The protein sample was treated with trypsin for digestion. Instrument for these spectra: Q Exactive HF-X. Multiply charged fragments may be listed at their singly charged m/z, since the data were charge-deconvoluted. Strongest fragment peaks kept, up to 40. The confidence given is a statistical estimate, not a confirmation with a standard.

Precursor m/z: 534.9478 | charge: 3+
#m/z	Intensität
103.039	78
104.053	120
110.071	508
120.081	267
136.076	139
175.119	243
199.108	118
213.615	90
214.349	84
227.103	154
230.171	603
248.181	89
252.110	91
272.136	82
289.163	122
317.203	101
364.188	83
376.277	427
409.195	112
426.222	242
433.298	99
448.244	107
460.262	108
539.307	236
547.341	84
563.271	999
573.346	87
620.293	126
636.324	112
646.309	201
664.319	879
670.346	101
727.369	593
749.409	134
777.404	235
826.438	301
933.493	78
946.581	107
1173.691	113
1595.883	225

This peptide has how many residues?
Number of residues: 12.

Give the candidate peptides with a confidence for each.
[TMT6plex]-SMDTIVGMLHNR (almost certain, 99%)

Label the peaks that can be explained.
immonium M (104.053) | immonium H (110.071) | y1 (175.119) | y3++ (213.615) | cleaved tag (230.171) | internal-HN (252.110) | y2-NH3 (272.136) | y2 (289.163) | b1 (317.203) | y6++ (364.188) | y3-NH3 (409.195) | y3 (426.222) | b2 (448.244) | y4 (539.307) | b3 (563.271) | a4 (636.324) | b4-H2O (646.309) | b4 (664.319) | y5 (670.346) | y6 (727.369) | a5 (749.409) | b5 (777.404) | y7 (826.438) | b7 (933.493)

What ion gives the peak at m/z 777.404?
m/z 777.404 is identified as b5, representing the first 5 residues (SMDTI), charge 1+.

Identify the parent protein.
DNA replication factor Cdt1 (CDT1, Q9H211), residues 199 to 210.

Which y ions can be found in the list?
y1, y2, y3, y4, y5, y6 and y7.

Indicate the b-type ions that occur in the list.
b1, b2, b3, b4, b5 and b7.